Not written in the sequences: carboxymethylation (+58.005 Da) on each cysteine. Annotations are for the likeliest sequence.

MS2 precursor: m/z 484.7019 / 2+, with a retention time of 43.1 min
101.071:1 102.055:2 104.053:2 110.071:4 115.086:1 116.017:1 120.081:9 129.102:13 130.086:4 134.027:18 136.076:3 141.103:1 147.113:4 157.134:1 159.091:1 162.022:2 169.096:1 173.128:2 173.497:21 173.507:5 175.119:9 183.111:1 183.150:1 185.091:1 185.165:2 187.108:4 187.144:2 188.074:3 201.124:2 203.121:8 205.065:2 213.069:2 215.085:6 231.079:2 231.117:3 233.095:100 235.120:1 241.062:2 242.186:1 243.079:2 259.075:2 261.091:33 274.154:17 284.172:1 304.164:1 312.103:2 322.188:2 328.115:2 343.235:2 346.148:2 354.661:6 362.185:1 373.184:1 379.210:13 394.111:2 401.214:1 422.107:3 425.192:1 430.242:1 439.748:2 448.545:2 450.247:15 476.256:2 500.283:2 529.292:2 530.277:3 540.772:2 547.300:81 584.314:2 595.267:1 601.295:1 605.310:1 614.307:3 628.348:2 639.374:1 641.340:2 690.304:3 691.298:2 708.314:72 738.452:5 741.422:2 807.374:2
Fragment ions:
- 175.119: y1
- 322.188: y2
- 379.210: y3
- 450.247: y4
- 547.300: y5
- 274.154: y5++
- 708.314: y6
- 354.661: y6++
- 261.091: b2
- 422.107: b3
- 362.185: y3-NH3
- 530.277: y5-NH3
- 346.148: y6-NH3++
- 243.079: b2-H2O
- 134.027: a1
- 233.095: a2
- 394.111: a3
- 141.103: int. PA-CO
- 169.096: int. PA
- 231.079: int. CP-CO
- 259.075: int. CP
- 373.184: int. PAGF
- 120.081: immonium F
Leading candidate: CVCPAGFR 0.99
Chemical formula: C40H61N11O13S2 | Explained intensity: 71% | Backbone bonds with an ion: 6 of 7 | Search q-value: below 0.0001 | Stretches of unproven order: C1-V2

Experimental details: Species: Sus scrofa. Sample details: material: vocal fold; treatment: native (not decellularized). The proteins had been digested by trypsin. Instrument | Orbitrap Fusion.